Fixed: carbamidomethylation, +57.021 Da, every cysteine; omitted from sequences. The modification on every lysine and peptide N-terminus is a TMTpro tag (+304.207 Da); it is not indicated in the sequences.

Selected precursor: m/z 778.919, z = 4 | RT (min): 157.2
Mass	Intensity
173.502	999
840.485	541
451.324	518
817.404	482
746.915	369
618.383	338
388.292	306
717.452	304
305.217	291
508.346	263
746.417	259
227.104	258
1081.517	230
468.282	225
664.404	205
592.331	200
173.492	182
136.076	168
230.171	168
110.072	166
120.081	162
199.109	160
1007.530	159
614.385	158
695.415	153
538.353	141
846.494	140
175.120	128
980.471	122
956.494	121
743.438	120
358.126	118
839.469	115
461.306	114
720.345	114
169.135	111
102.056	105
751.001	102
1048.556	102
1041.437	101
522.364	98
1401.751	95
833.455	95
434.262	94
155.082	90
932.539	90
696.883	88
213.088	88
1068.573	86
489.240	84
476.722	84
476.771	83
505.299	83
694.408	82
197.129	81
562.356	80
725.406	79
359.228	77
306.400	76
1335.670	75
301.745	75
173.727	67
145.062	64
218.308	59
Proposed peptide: EAIVESDSEAENYKVPEYK [firm]
Chemical formula: C120[13C]21H221N25[15N]6O46; Explained intensity: 29%; Bond coverage: 11 of 18; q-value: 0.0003; From protein: Intermembrane lipid transfer protein VPS13A (Vps13a, Q5H8C4); Location: 1805-1823; Neutral mass: 3111.647 Da; Order taken from the database: S6-D7, S8-A10, E11-V15
Fragment assignments: 451.324 y1+, 614.385 y2+, 743.438 y3+, 840.485 y4+, 434.262 b1+, 505.299 b2+, 618.383 b3+, 717.452 b4+, 846.494 b5+, 1048.556 b7+, 1335.670 b10+, 489.240 int(VPEY), 839.469 int(ENYK), 102.056 E immonium, 136.076 Y immonium, 305.217 cleaved tag

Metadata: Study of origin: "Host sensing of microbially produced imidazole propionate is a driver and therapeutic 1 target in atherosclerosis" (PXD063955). The sample was taken from Mus musculus. The sample was digested using trypsin. Instrument: Orbitrap Fusion (fragmentation by HCD).